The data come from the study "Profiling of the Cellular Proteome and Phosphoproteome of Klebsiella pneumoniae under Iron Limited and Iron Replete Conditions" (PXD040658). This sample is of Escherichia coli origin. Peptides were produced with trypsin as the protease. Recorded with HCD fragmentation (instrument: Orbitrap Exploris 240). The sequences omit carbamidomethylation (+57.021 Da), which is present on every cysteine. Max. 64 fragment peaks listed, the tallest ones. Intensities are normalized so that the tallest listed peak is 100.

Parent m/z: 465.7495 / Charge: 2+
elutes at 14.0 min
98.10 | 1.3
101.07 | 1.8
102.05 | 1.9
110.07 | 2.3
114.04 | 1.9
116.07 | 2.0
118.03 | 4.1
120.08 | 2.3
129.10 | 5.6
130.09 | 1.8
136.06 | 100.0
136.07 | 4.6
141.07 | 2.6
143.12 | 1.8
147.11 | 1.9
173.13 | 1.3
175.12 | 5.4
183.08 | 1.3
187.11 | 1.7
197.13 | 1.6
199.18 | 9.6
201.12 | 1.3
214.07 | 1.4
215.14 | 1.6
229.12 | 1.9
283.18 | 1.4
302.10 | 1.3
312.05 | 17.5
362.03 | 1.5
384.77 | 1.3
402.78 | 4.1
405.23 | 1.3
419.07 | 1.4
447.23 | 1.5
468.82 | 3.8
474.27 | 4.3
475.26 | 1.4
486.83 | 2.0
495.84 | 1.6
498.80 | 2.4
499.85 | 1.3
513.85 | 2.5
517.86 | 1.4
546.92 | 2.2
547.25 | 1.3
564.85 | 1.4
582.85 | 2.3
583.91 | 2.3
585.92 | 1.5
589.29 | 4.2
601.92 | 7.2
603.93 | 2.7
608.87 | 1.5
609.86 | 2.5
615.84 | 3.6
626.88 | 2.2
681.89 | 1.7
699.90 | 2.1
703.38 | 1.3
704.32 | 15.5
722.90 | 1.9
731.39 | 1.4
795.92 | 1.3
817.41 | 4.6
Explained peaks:
immonium E	102.05
y1	175.12
a2	199.18
y4	474.27
y5	589.29
y6	704.32
y7	817.41
Sequences that fit:
- IIDDAVER (confidence 0.90)
- LLDDAVER (confidence 0.05)
These differ only by I and L, which have the same mass.
Chemical formula: C39H67N11O15
Error: +2.8 ppm
Share of listed intensity explained: 16%
Bond coverage: 5 of 7
Residues whose order the peaks leave open: A5-E7